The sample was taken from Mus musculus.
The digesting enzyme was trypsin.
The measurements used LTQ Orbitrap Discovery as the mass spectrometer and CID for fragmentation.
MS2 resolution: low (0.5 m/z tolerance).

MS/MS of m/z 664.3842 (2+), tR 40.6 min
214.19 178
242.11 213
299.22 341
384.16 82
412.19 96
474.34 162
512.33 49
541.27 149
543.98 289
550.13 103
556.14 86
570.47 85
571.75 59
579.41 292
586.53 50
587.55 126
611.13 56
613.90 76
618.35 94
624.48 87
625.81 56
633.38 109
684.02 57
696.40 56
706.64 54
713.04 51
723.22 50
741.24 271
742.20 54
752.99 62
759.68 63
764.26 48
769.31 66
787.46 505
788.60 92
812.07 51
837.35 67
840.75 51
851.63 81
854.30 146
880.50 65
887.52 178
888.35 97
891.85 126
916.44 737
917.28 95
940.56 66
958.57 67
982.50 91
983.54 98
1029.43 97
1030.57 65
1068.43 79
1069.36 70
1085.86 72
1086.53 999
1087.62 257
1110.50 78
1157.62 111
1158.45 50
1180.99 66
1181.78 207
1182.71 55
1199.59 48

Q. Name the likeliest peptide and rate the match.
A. (+57.02)-LAGLEEALQKAK
Estimated confidence: very likely

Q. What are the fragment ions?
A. 214.19 -> a2, 242.11 -> b2, 299.22 -> b3, 384.16 -> a4, 412.19 -> b4, 474.34 -> y4, 541.27 -> b5, 543.98 -> y10^2, 570.47 -> y11-H2O^2 or y5-NH3, 579.41 -> y11^2, 587.55 -> y5, 723.22 -> b7-H2O, 741.24 -> b7, 742.20 -> b7 M+1, 769.31 -> y7-H2O, 787.46 -> y7, 788.60 -> y7 M+1, 854.30 -> b8, 916.44 -> y8, 917.28 -> y8 M+1, 982.50 -> b9, 1029.43 -> y9, 1030.57 -> y9 M+1, 1068.43 -> y10-H2O, 1086.53 -> y10, 1087.62 -> y10 M+1, 1110.50 -> b10, 1157.62 -> y11, 1158.45 -> y11 M+1, 1181.78 -> b11, 1182.71 -> b11 M+1

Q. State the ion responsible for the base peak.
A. m/z 1086.53 is due to y10, that is, the last 10 residues (GLEEALQKAK), charge 1+.

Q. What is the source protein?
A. Keratin, type II cuticular Hb2 (Krt82, Q99M74), residues 380 to 391.

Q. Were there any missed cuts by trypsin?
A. After K10; 1 in total.

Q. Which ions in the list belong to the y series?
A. y4, y5, y7, y8, y9, y10 and y11.